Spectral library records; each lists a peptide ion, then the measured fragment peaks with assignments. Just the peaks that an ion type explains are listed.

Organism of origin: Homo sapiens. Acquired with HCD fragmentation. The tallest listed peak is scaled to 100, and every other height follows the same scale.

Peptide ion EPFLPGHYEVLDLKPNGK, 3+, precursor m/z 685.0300
110.07 22 immonium H
120.08 100 immonium F
129.10 24 y1-H2O+
209.09 15 b2-H2O+
292.14 24 int(PGH)
356.16 22 b3-H2O+
397.22 12 y4-H2O+
415.23 79 y4+
455.20 13 int(PGHY)
543.32 15 y5+
584.25 25 int(PGHYE)
656.41 33 y6+
683.31 17 int(PGHYEV)
706.88 20 y12++
771.44 29 y7+
774.91 10 y14-H2O++
783.91 96 y14++
840.46 10 y15++
840.96 13 y15++ M+1
884.52 21 y8+
983.58 6 y9+
1052.48 16 b9-H2O+
1112.62 14 y10+
1151.54 6 b10-H2O+
1275.70 11 y11+
Certainty: very strong

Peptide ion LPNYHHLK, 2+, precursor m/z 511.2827
110.07 19 immonium H
129.10 75 y1-H2O+
130.09 43 y1-NH3+
147.11 77 y1+
183.15 58 a2+
211.14 34 b2+
212.10 46 int(PN)
251.15 11 int(HL)
260.20 62 y2+
275.13 17 int(HH)
307.18 12 b3-H2O+
375.17 39 int(PNY)
397.26 55 y3+
454.74 74 y7++
516.31 10 y4-H2O+
534.32 45 y4+
625.31 15 b5+
697.37 66 y5+
762.37 85 b6+
811.42 100 y6+
875.45 15 b7+
908.47 42 y7+
Certainty: very strong

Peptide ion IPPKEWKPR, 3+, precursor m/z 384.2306
175.12 5 y1+
183.15 12 a2+
195.11 2 int(PP)
211.14 6 b2+
226.16 16 int(PK)
255.15 2 y2-NH3+
272.17 23 y2+
293.68 8 y4++
323.21 3 int(PPK)
346.54 55 y8+++
355.20 9 int(PKE)
400.27 8 y3+
413.73 4 y6-NH3++
422.25 18 y6++
452.25 5 int(PPKE)
461.77 2 y7-H2O++
462.26 3 y7-NH3++
470.77 100 y7++
519.30 91 y8++
541.28 4 int(PKEW)
586.35 24 y4+
638.33 2 int(PPKEW)
669.37 9 int(PKEWK)
697.38 3 y5-H2O+
715.39 46 y5+
843.49 14 y6+
940.54 12 y7+
Certainty: very strong

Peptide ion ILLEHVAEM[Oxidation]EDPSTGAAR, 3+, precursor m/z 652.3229
110.07 5 immonium H
175.12 15 y1+
199.18 28 a2+
227.18 15 b2+
237.13 4 int(HV)
277.09 5 int(EM[Oxidation])
330.18 16 y7++
374.21 10 y4+
380.19 11 int(LEH)
392.11 4 int(M[Oxidation]ED)
475.26 14 y5+
479.26 7 int(LEHV)
562.29 18 y6+
606.36 8 b5+
641.34 7 y7-H2O+
642.32 4 y7-NH3+
659.35 100 y7+
705.43 9 b6+
774.37 8 y8+
776.47 7 b7+
903.42 4 y9+
905.51 8 b8+
1186.53 4 y12-CH4SO+
1250.52 4 y12+
1296.62 5 b11+
Certainty: very strong